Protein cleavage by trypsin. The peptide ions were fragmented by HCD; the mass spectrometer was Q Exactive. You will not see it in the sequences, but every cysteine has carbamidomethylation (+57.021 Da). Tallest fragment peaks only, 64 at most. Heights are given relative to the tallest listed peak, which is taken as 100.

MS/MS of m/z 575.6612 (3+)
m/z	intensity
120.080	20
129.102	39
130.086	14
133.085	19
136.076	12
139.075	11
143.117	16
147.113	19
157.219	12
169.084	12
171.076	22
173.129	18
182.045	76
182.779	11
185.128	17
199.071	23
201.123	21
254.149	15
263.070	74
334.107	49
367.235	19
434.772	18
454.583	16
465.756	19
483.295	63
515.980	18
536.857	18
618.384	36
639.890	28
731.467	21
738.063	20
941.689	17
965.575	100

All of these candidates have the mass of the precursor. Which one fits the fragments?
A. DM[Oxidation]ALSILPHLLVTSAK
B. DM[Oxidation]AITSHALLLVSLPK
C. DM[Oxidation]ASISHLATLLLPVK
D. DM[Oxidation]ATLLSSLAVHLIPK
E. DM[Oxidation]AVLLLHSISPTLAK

A, i.e. DM[Oxidation]ALSILPHLLVTSAK. Ion types: b and y; matched: 9 for A, 4 for B, 3 for C, 3 for D and 3 for E.

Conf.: confident, 99%
Peak identities: 129.102 y1-H2O+ | 130.086 y1-NH3+ | 147.113 y1+ | 185.128 int AL | 199.071 b2-CH4SO+ | 201.123 y2-NH3+ | 263.070 b2+ | 334.107 b3+ | 434.772 y8++ | 483.295 y9++ | 618.384 y6+ | 639.890 y12++ | 731.467 y7+ | 965.575 y9+